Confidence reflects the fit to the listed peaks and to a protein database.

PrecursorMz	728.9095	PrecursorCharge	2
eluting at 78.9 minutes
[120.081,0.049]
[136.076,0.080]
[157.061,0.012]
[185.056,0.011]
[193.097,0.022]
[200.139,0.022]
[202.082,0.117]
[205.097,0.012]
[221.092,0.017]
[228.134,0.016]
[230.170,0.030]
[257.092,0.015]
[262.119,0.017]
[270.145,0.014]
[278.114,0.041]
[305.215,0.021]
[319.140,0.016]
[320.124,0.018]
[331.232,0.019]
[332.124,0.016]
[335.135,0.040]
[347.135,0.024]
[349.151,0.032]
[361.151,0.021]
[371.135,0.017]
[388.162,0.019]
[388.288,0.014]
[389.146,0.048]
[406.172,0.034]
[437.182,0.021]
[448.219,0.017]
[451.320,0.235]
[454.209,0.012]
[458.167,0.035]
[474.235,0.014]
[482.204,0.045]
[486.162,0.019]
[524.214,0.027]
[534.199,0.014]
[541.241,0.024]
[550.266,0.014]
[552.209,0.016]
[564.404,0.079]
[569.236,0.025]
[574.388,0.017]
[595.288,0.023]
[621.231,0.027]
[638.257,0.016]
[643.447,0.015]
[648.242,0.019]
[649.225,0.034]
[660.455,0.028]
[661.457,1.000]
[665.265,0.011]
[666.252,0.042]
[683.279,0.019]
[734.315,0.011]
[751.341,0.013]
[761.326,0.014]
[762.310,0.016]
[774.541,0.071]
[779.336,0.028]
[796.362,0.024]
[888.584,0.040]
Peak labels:
451.32	y1 +K[TMTpro]
564.40	y2 +L
661.46	y3 +P
774.54	y4 +I
888.58	y5 +N
202.08	b2 +SN
349.15	b3 +F
406.17	b4 +G
569.24	b5 +Y
683.28	b6 +N
796.36	b7 +I
643.45	y3-H2O
185.06	b2-NH3
332.12	b3-NH3
388.16	b4-H2O
389.15	b4-NH3
552.21	b5-NH3
665.27	b6-H2O
666.25	b6-NH3
779.34	b7-NH3
541.24	a5
193.10	internal GY-CO
200.14	internal NI-CO
205.10	internal FG
221.09	internal GY
228.13	internal NI
262.12	internal NF
278.11	internal YN
319.14	internal NFG
335.14	internal GYN
448.22	internal GYNI
482.20	internal NFGY
120.08	immonium F
136.08	immonium Y
305.22	tag ion
Best hit: SNFGYNIPLK[TMTpro] (near certain, 99%)
Modified residues: a TMTpro tag on K10
Elemental formula: C62[13C]7H106N14[15N]2O18
Precursor mass error: -0.1 ppm
Residues whose order the peaks leave open: S1-N2

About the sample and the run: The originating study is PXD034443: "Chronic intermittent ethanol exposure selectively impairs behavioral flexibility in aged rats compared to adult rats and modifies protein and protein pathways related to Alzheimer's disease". This one is from Rattus norvegicus. Sample conditions: material: hippocampus; time: young adult (8 weeks old at start); tmt mix: ethanol gavage and water gavage rats; fraction: 4. Cleaved with trypsin. MS used: Q Exactive HF.